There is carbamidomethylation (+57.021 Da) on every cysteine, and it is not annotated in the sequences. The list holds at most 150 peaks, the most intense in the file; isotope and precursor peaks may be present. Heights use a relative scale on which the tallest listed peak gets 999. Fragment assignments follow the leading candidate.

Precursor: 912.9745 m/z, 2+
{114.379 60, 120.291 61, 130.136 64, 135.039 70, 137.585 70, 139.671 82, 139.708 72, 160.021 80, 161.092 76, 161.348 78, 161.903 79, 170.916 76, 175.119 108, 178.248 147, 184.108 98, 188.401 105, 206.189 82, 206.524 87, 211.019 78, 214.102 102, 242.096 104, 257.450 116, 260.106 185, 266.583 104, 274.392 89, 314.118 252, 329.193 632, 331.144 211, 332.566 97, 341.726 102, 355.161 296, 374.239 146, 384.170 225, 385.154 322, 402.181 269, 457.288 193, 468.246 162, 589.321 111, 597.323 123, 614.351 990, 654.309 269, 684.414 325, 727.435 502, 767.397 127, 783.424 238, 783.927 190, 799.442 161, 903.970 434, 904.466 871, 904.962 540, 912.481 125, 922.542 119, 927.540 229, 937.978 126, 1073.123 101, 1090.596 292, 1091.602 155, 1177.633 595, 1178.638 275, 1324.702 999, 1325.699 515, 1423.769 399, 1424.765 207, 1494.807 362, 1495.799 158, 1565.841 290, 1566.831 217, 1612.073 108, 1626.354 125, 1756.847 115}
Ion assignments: 175.12 y1, 242.10 b2-H2O, 260.11 b2, 314.12 b3-NH3, 329.19 y3, 331.14 b3, 384.17 b4-H2O, 385.15 b4-NH3, 402.18 b4, 457.29 y4, 589.32 y10++, 684.41 y6, 783.42 y14++, 783.93 y14++ M+1, 799.44 y7, 903.97 precursor-H2O++, 904.47 precursor-NH3++, 904.96 precursor-NH3++ M+1, 927.54 y8, 1090.60 y9, 1091.60 y9 M+1, 1177.63 y10, 1178.64 y10 M+1, 1324.70 y11, 1325.70 y11 M+1, 1423.77 y12, 1424.77 y12 M+1, 1494.81 y13, 1495.80 y13 M+1, 1565.84 y14, 1566.83 y14 M+1
Interpretation: QMAAVFSYKDNIKPGR
Estimated confidence: 99%
Modifications: none
Mass error: -0.4 ppm
Matched intensity: 65%
Cleavages seen: 12 of 15
Observed mass: 1823.934 Da
Order not fixed by the main ion series: Q1-M2, N11-I12, P14-G15

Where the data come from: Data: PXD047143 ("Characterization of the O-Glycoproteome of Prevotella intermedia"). Source species: Prevotella intermedia ATCC 25611 = DSM 20706. Protein cleavage by trypsin. For these measurements the instrument was Orbitrap Fusion Lumos.